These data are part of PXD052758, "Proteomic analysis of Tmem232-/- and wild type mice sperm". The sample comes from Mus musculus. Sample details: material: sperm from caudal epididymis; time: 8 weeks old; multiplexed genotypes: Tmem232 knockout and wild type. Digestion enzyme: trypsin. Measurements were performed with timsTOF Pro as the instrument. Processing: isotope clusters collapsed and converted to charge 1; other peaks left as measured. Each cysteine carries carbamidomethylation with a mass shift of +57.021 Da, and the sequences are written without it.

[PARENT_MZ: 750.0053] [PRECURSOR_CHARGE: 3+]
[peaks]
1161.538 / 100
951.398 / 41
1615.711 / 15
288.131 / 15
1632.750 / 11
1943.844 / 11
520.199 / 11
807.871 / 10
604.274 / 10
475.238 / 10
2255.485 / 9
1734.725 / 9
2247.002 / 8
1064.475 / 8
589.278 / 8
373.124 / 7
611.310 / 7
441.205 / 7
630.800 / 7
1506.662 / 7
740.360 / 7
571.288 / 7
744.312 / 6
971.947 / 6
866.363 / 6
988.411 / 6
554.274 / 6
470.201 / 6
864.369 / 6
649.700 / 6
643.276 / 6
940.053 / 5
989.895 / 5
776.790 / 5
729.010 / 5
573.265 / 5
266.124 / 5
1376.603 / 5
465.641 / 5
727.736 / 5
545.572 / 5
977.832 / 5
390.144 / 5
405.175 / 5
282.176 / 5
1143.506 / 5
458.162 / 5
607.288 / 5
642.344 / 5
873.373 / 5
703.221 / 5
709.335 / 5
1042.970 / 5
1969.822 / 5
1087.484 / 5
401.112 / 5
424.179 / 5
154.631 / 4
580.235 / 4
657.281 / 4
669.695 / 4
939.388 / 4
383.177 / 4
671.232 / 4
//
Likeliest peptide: FSAYFQEDVPISMEEHYR
Est. probability: 99%
Molecular formula: C102H142N24O32S
Theoretical neutral mass: 2246.9943 Da
Precursor mass error: -0.1 ppm
Cleavages seen: 10 of 17
Residues the ladder does not order: F1-A3, Y4-F5, Q6-E7, M13-E14, H16-R18
Fragment matches:
m/z 288.131: b3-H2O
m/z 405.175: int FQE
m/z 424.179: y6-NH3++
m/z 475.238: y3
m/z 604.274: y4
m/z 630.800: y10++
m/z 807.871: y13-H2O++
m/z 864.369: y6
m/z 873.373: b7
m/z 951.398: y7
m/z 971.947: y15++
m/z 988.411: b8
m/z 1064.475: y8
m/z 1087.484: b9
m/z 1143.506: y9-H2O
m/z 1161.538: y9
m/z 1615.711: y13-NH3
m/z 1632.750: y13